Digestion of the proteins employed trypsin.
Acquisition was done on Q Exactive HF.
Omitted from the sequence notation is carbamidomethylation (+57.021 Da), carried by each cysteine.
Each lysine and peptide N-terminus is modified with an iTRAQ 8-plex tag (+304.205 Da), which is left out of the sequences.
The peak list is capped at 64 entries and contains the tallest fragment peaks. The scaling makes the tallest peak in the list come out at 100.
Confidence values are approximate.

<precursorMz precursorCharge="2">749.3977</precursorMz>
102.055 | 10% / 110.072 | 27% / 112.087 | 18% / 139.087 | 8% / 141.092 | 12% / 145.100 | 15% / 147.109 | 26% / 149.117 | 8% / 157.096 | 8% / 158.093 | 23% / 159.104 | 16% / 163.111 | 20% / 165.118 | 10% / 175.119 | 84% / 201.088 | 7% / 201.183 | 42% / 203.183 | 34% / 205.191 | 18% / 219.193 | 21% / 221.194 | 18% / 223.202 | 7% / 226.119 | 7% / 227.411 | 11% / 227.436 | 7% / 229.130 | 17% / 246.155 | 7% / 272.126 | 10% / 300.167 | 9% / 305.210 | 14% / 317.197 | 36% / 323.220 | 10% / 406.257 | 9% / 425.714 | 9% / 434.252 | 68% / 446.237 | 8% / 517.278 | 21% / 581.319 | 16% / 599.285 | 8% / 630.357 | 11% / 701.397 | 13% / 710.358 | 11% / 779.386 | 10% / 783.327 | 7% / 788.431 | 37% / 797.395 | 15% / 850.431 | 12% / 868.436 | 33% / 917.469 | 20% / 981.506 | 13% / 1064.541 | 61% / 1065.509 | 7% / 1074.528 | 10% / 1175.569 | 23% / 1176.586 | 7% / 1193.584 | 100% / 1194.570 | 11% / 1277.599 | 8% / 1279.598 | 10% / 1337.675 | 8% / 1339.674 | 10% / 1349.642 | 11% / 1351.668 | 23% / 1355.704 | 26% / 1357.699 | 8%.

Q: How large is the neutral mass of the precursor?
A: 1496.781 Da = 2 × (m/z − 1.00728).

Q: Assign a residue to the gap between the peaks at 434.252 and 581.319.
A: Spacing 147.067 -> phenylalanine (F), residue mass 147.068.

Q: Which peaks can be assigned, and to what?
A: y1 at 175.119, y2 at 246.155, y3 at 317.197, y4 at 446.237, y5 at 517.278, y6 at 630.357, y7 at 701.397, y8 at 788.431, y9 at 917.469, y10 at 1064.541, b1 at 434.252, b2 at 581.319, b3 at 710.358, b4 at 797.395, b5 at 868.436, b6 at 981.506, y1-NH3 at 158.093, y2-NH3 at 229.130, y3-NH3 at 300.167, b4-H2O at 779.386, b5-H2O at 850.431, a1 at 406.257, internal AE at 201.088, internal AEA at 272.126, imm(E) at 102.055, imm(R-NH3) at 112.087

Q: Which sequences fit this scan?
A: EFESAIAEAAR
Probability correct: 0.99
Not ruled out: none